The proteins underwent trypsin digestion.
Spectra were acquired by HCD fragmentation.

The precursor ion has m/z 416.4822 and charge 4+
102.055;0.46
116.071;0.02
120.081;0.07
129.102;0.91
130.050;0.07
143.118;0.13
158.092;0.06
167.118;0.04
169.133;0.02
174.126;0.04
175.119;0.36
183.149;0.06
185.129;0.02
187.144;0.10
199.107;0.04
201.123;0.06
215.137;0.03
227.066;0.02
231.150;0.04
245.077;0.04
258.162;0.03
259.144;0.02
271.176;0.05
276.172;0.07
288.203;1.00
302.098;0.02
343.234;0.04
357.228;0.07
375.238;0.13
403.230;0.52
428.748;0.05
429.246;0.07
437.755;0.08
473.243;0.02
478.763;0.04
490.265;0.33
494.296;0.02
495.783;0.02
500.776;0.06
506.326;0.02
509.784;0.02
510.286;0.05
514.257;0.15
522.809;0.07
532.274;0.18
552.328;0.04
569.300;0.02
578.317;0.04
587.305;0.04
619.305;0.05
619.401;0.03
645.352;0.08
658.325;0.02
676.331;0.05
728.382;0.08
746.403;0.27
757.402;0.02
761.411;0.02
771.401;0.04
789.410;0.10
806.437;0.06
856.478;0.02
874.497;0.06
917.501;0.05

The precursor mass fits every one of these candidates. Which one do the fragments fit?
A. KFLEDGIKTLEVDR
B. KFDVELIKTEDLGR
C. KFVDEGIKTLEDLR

The answer is C, KFVDEGIKTLEDLR. The number of matched b and y ions is 2 for A, 5 for B and 18 for C.

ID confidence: 0.99
Ions assigned:
- 175.119: y1
- 288.203: y2
- 403.230: y3
- 532.274: y4
- 645.352: y5
- 746.403: y6
- 874.497: y7
- 437.755: y7²⁺
- 494.296: y8²⁺
- 522.809: y9²⁺
- 276.172: b2
- 375.238: b3
- 490.265: b4
- 619.305: b5
- 676.331: b6
- 789.410: b7
- 917.501: b8
- 509.784: b9²⁺
- 158.092: y1-NH3
- 271.176: y2-NH3
- 514.257: y4-H2O
- 728.382: y6-H2O
- 856.478: y7-H2O
- 428.748: y7-H2O²⁺
- 429.246: y7-NH3²⁺
- 578.317: y10-H2O²⁺
- 258.162: b2-H2O
- 259.144: b2-NH3
- 357.228: b3-H2O
- 473.243: b4-NH3
- 658.325: b6-H2O
- 771.401: b7-H2O
- 500.776: b9-H2O²⁺
- 187.144: internal TL-CO
- 215.137: internal TL
- 227.066: internal DE-H2O
- 245.077: internal DE
- 302.098: internal DEG
- 343.234: internal IKT
- 102.055: immonium E
- 120.081: immonium F